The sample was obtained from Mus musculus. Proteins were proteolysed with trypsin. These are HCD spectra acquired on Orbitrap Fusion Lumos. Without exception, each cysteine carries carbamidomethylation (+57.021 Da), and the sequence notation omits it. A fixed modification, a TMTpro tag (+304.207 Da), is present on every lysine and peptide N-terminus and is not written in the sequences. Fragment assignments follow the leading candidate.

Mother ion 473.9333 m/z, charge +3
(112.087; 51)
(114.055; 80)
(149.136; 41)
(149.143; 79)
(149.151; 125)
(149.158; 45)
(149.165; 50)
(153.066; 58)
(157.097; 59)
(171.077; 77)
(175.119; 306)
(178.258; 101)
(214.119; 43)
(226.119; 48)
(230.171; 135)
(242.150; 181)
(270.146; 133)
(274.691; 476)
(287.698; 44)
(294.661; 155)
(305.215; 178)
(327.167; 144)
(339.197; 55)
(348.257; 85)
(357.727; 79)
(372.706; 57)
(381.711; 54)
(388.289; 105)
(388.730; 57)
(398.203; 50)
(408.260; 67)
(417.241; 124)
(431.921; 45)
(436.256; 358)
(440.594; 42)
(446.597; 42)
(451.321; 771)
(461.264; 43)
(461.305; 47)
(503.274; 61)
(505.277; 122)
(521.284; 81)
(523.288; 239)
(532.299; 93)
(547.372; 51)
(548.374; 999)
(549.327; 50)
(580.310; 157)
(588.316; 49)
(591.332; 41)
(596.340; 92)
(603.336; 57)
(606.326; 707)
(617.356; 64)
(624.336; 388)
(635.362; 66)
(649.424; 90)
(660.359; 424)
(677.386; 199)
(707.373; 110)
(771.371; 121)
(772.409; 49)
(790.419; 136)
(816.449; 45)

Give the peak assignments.
* 274.691 = y2^2
* 305.215 = whole tag
* 408.260 = a1
* 436.256 = b1
* 451.321 = y1
* 505.277 = b2-H2O
* 523.288 = b2
* 548.374 = y2
* 596.340 = a3
* 606.326 = b3-H2O
* 624.336 = b3
* 649.424 = y3
* 707.373 = b4-CH4SO
* 771.371 = b4

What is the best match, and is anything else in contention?
MSTM(ox)TPK
Confidence: high, 99%
Runners-up: n/a